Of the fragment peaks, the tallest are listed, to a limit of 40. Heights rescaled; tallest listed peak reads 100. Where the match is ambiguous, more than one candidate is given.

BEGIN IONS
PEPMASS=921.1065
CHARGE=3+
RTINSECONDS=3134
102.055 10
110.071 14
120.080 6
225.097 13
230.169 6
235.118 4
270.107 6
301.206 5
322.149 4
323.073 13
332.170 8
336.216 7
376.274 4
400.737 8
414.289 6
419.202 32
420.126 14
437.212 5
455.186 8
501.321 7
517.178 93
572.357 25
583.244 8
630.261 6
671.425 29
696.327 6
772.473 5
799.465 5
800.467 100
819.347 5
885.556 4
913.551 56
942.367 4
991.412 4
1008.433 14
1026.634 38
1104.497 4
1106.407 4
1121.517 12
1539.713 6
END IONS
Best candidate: [TMT6plex]-ALSAVEILPGDGQQLS[Phospho]QDLPPHS[Phospho]
Confidence: near certain, 99%
Formula: C111[13C]4H188N29[15N]O44P2
Calculated mass: 2760.2975 Da
Precursor error: +0.0 ppm
Matched intensity: 86%
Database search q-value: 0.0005
Protein's organism: Danio rerio
Observed mass: 2760.298 Da
Labelled peaks: 102.055 [Imm-E] | 110.071 [Imm-H] | 225.097 [y2-H3PO4+] | 230.169 [whole tag] | 235.118 [int(PH)] | 270.107 [int(PGD)] | 301.206 [b1+] | 322.149 [y3-H3PO4+] | 323.073 [y2+] | 332.170 [int(PPH)] | 414.289 [b2+] | 419.202 [y4-H3PO4+] | 420.126 [y3+] | 455.186 [int(PGDGQ)] | 501.321 [b3+] | 517.178 [y4+] | 572.357 [b4+] | 583.244 [int(PGDGQQ)] | 630.261 [y5+] | 671.425 [b5+] | 772.473 [a6+] | 800.467 [b6+] | 819.347 [y15-H3PO4++] | 885.556 [a7+] | 913.551 [b7+] | 942.367 [y8-H3PO4+] | 1026.634 [b8+]

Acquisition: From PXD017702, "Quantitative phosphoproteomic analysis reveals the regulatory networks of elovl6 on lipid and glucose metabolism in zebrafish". The sample material stems from Danio rerio. Recorded for this sample: material: liver; extract: IMAC phosphopeptide enrichment; tmt mix: wild type and elovl6 knockout livers. Digested with trypsin. Fragmentation: HCD; instrument: Q Exactive Plus.